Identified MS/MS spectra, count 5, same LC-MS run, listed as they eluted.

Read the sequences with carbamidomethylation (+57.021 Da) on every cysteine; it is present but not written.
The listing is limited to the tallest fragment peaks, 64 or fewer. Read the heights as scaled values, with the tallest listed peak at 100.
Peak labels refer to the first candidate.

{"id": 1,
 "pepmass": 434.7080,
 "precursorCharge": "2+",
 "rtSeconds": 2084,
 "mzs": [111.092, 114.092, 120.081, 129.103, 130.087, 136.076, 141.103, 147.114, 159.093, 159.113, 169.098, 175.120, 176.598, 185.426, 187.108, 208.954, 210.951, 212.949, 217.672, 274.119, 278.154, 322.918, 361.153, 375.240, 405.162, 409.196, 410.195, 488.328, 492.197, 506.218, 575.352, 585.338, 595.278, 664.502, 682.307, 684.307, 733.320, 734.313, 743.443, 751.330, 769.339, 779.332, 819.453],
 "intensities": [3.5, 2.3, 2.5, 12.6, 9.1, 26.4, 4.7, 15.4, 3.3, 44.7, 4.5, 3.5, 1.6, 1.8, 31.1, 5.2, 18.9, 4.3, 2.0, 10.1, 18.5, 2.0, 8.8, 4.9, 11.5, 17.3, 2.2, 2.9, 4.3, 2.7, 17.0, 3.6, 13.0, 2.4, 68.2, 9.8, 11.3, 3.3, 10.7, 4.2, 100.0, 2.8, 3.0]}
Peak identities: y1 +K 147.114, y2 +M 278.154, y3 +M 409.196, y4 +W 595.278, y5 +S 682.307, y6 +S 769.339, b2 +VS 187.108, y1-H2O 129.103, y1-NH3 130.087, y6-H2O 751.330, b2-H2O 169.098, a2 159.113, SW internal 274.119, SSW internal 361.153, SWM internal 405.162, imm. W 159.093
Rank 1: VSSWMMK
Estimated probability: 0.99
Calculated mass: 867.3983 Da

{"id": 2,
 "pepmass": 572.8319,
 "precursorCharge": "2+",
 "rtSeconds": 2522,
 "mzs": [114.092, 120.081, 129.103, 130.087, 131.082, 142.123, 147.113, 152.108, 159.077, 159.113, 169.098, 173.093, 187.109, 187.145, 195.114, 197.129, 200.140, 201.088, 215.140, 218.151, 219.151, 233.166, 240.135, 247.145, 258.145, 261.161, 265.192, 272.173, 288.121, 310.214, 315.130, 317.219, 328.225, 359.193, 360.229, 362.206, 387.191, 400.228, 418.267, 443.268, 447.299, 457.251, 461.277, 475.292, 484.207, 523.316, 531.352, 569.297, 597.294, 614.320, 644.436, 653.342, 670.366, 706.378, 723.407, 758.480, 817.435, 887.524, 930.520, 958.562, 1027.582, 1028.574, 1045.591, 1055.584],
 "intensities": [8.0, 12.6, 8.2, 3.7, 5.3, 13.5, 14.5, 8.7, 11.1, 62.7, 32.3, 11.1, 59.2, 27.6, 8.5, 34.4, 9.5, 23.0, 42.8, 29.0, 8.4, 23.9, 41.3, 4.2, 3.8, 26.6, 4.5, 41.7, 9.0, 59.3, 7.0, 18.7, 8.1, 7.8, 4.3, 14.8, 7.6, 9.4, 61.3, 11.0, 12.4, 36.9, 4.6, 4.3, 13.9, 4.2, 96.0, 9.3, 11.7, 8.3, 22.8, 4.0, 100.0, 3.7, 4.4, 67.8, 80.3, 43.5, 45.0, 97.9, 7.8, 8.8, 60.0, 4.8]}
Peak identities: y1 +K 147.113, y2 +A 218.151, y3 +V 317.219, y4 +T 418.267, y5 +L 531.352, y6 +I 644.436, y7 +N 758.480, y8 +E 887.524, y9 +A 958.562, y10 +S 1045.591, b2 +VS 187.109, b3 +A 258.145, b4 +E 387.191, b6 +NI 614.320, y1-H2O 129.103, y1-NH3 130.087, y2-H2O 200.140, y10-H2O 1027.582, y10-NH3 1028.574, b2-H2O 169.098, b3-H2O 240.135, b5-NH3 484.207, b6-NH3 597.294, a2 159.113, a4 359.193, SA-CO internal 131.082, SA internal 159.077, AE-CO internal 173.093, LT-CO internal 187.145, LT-H2O internal 197.129, AE internal 201.088, LT internal 215.140, SAE internal 288.121, ILT-H2O internal 310.214, AEN internal 315.130, ILT internal 328.225
Rank 1: VSAENILTVAK
Estimated probability: 0.99
Calculated mass: 1143.6499 Da

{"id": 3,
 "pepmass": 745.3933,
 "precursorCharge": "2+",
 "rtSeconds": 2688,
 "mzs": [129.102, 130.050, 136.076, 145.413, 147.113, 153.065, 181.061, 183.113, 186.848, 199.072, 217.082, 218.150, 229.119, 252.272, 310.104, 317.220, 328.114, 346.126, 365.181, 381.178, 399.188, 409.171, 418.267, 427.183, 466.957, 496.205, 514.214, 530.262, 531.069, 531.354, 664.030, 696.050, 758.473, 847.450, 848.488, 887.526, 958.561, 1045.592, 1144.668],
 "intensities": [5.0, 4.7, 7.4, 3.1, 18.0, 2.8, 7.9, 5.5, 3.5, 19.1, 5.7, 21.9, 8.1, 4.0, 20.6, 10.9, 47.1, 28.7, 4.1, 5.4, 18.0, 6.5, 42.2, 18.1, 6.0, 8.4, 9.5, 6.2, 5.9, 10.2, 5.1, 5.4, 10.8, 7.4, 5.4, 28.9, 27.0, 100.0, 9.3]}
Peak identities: y1 +K 147.113, y2 +A 218.150, y3 +V 317.220, y4 +T 418.267, y5 +L 531.354, y7 +NI 758.473, y8 +E 887.526, y9 +A 958.561, y10 +S 1045.592, y11 +V 1144.668, b2 +ES 217.082, b3 +E 346.126, y1-H2O 129.102, b2-H2O 199.072, b3-H2O 328.114, b4-H2O 427.183, b5-H2O 514.214, EV internal 229.119
Rank 1: ESEVSAENILTVAK
Estimated probability: 0.99
Calculated mass: 1488.7672 Da

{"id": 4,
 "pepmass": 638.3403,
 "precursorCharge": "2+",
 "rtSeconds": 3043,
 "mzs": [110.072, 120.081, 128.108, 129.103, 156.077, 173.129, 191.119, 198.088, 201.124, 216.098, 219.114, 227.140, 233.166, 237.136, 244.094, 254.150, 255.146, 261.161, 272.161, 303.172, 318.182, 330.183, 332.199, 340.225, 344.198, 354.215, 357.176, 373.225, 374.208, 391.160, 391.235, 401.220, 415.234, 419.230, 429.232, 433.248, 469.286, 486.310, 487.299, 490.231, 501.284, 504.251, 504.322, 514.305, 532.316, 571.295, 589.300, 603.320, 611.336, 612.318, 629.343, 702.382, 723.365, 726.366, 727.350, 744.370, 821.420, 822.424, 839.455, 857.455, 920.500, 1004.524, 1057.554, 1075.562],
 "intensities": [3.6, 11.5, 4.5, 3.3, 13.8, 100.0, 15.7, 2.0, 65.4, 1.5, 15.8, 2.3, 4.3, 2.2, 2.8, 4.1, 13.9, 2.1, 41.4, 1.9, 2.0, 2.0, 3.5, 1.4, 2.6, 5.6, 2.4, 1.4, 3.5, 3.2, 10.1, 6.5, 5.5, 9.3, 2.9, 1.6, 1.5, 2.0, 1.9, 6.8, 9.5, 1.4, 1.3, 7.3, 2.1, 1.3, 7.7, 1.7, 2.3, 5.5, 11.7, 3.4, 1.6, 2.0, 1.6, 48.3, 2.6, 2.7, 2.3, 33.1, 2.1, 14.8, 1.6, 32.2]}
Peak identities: y1 +H 156.077, y2 +V 255.146, y3 +V 354.215, y4 +F 501.284, y5 +Q 629.343, y6 +N(+0.98) 744.370, y7 +L 857.455, y7 2+ 429.232, y8 +F 1004.524, y9 +A 1075.562, b2 +TV 201.124, b3 +A 272.161, b4 +F 419.230, b5 +L 532.316, y2-H2O 237.136, y5-NH3 612.318, y6-NH3 727.350, b3-H2O 254.150, b4-H2O 401.220, b5-H2O 514.305, a2 173.129, a4 391.235, a5 504.322, AF-CO internal 191.119, N(+0.98)Q-CO internal 216.098, AF internal 219.114, FL-CO internal 233.166, N(+0.98)Q internal 244.094, FL internal 261.161, VAF internal 318.182, AFL internal 332.199, LN(+0.98)Q internal 357.176, N(+0.98)QF internal 391.160, N(+0.98)QFV internal 490.231, FLN(+0.98)Q internal 504.251, imm. H 110.072, imm. F 120.081
Rank 1: TVAFLN(+0.98)QFVVH
Estimated probability: 0.99
Calculated mass: 1274.6659 Da

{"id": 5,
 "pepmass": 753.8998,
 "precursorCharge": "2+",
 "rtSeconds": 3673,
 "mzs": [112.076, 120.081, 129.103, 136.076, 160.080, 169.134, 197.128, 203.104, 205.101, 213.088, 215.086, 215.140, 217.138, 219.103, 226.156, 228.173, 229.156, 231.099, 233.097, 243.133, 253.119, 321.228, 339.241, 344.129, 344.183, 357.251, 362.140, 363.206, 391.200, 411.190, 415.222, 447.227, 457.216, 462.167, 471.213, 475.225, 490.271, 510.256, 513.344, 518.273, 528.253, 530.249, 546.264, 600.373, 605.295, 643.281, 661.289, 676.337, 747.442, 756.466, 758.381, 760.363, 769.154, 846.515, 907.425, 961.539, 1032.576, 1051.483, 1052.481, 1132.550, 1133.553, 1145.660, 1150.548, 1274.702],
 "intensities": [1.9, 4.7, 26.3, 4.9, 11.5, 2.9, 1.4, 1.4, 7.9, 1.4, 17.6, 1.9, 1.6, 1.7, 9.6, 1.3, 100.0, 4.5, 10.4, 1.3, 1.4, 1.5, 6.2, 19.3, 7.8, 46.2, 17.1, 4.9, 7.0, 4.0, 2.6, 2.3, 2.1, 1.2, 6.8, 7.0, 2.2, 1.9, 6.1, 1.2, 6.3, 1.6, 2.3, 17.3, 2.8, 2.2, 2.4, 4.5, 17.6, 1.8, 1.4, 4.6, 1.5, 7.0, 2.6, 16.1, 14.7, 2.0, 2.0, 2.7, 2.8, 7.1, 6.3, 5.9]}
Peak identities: y2 +PL 229.156, y3 +K 357.251, y5 +GV 513.344, y6 +S 600.373, y7 +F 747.442, y8 +V 846.515, y9 +D 961.539, y10 +A 1032.576, y11 +L 1145.660, y12 +E 1274.702, b2 +MT 233.097, b3 +E 362.140, b4 +L 475.225, b5 +A 546.264, b6 +D 661.289, b7 +V 760.363, b8 +F 907.425, b10 +SG 1051.483, b11 +V 1150.548, y3-H2O 339.241, b2-H2O 215.086, b3-H2O 344.129, b4-H2O 457.216, b5-H2O 528.253, b6-H2O 643.281, a2 205.101, a4 447.227, TE-CO internal 203.104, TE-H2O internal 213.088, EL-CO internal 215.140, KP internal 226.156, VK internal 228.173, TE internal 231.099, EL internal 243.133, TEL internal 344.183, VFSG internal 391.200, TELA internal 415.222, imm. F 120.081, b10 M+1 1052.481
Rank 1: MTELADVFSGVKPL
Estimated probability: 0.99
Calculated mass: 1505.7800 Da

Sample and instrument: The sample is from Homo sapiens. Fragmentation method: HCD.